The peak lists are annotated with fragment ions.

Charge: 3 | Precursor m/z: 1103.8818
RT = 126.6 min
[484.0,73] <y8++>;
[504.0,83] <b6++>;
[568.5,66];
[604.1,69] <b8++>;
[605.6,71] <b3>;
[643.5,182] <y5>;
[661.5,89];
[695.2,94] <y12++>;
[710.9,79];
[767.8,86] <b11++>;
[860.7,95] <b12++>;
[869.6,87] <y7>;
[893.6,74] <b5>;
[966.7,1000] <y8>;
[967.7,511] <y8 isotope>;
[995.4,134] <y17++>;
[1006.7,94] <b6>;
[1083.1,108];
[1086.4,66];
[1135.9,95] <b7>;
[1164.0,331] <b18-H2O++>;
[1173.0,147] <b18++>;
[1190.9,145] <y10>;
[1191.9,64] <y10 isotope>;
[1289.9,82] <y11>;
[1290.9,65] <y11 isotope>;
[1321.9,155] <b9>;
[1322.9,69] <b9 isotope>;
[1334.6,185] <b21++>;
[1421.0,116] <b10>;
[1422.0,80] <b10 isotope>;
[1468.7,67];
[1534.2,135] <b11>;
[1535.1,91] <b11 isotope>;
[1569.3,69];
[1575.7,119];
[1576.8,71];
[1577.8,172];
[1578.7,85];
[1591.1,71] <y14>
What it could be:
  (+304.21)-ATQC(+57.02)QLEADVLWSDVVSHPPEGPWQR: confident
Modifications: a TMTpro tag on the N-terminus and carbamidomethylation on C4
Molecular formula: C140[13C]7H222N38[15N]2O45S
Calculated monoisotopic mass: 3308.6209 Da
Precursor error: +0.8 ppm
Source protein: DNA polymerase delta catalytic subunit (POLD1, P28340)
Residues the ladder does not order: A1-Q3, C4-Q5, S13-D14, S17-H18, P20-E21, G22-R26

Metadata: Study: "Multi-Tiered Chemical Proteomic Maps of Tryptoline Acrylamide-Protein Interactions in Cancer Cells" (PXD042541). Source organism: Homo sapiens. Conditions of this sample: strain: Ramos; material: cells. Proteolysis was carried out with trypsin. The spectra were recorded with CID fragmentation. Fragment m/z values are accurate only to about 0.5.